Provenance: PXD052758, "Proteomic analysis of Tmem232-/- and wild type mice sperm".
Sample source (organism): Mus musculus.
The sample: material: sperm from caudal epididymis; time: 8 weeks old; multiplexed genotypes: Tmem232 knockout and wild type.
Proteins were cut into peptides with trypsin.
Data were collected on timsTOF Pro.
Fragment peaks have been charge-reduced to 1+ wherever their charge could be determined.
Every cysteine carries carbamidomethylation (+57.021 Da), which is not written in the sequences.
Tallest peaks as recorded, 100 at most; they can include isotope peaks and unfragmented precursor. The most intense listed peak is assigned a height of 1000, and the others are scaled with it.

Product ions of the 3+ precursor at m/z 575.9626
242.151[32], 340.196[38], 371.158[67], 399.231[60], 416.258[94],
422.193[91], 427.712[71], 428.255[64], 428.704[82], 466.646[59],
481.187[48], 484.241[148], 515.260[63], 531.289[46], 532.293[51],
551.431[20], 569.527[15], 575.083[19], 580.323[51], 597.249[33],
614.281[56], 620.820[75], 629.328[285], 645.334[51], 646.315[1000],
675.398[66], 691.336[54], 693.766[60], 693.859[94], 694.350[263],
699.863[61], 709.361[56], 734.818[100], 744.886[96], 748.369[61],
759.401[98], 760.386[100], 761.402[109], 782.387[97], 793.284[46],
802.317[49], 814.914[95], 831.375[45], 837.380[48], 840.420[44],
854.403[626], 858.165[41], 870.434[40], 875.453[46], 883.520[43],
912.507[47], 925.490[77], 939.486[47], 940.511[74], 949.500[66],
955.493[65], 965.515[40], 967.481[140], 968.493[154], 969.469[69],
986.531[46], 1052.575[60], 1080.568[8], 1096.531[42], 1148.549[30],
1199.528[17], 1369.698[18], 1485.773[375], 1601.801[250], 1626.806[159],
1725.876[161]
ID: [Delta:H(2)C(2)]-VDVERDNLIDDLQR (85%) or something unlisted (15%)
Mods: an acetaldehyde adduct on the N-terminus; Monoisotopic mass: 1724.8693 Da; Precursor error: -1.9 ppm; Explained intensity: 53%; Bond coverage: 9 of 13; Source protein: Desmin (Des, P31001); Protein positions: 175-188
Assigned peaks:
242.151 internal LQ
399.231 y3-NH3
416.258 y3
427.712 b7^2
484.241 b8^2
531.289 y4
620.820 y10-NH3^2
629.328 y10^2
646.315 y5
693.859 y11^2
759.401 y6
837.380 b7-NH3
854.403 b7
939.486 a8
967.481 b8
968.493 b8 M+1
986.531 y8
1052.575 a9
1080.568 b9
1369.698 y11-NH3
1485.773 y12
1725.876 prec